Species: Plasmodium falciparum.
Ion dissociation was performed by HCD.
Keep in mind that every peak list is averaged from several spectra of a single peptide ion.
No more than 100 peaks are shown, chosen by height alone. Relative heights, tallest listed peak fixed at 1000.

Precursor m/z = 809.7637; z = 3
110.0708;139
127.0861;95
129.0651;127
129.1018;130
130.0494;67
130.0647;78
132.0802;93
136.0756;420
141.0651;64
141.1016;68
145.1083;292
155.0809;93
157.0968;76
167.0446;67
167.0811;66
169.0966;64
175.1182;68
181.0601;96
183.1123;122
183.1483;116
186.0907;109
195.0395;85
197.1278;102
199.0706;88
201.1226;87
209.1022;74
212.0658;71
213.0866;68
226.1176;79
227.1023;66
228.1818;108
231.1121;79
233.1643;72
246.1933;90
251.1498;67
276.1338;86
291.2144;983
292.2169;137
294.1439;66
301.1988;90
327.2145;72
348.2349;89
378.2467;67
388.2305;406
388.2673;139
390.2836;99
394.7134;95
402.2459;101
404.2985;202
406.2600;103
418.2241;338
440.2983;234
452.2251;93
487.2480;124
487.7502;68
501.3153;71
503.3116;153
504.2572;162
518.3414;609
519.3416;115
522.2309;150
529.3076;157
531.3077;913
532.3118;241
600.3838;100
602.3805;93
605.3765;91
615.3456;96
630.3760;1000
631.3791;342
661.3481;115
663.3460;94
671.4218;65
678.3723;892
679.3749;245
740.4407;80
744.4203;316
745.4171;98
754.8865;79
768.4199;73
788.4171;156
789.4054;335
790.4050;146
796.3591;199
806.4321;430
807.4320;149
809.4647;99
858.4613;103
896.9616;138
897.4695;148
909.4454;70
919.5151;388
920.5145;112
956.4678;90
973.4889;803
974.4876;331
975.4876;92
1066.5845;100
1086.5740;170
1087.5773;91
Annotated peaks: y1 +K(+144.10) 291.21, y3 +IN 518.34, y4 +C(+57.02) 678.37, y5 +Q 806.43, y6 +L 919.52, y7 +F 1066.58, b2 +(+144.10)-IC(+57.02) 418.22, b3 +I 531.31, b4 +V 630.38, b5 +N 744.42, b6 +N 858.46, b7 +D 973.49, b8 +L 1086.57, y2-NH3 388.23, y3-NH3 501.32, y4-NH3 661.35, y5-NH3 789.41, b7-NH3 956.47, a3 503.31, a4 602.38, internal FQ 276.13, tag ion 145.11, y1 13C 292.22, y3 13C 519.34, b3 13C 532.31, b4 13C 631.38, y4 13C 679.37, b5 13C 745.42, y5-NH3 13C 790.41, y5 13C 807.43, y6 13C 920.51, b7 13C 974.49, b7 13C2 975.49, b8 13C 1087.58
Proposed peptide: (+144.10)-IC(+57.02)IVNNDLFQFLQC(+57.02)INK(+144.10)
How sure: very high, 98%
Lower-ranked matches: nothing close
Formula: C103[13C]6H175N27[15N]2O29S2; Calculated mass: 2426.2694 Da; Residues the ladder does not order: I1-C2, F9-Q10, I15-N16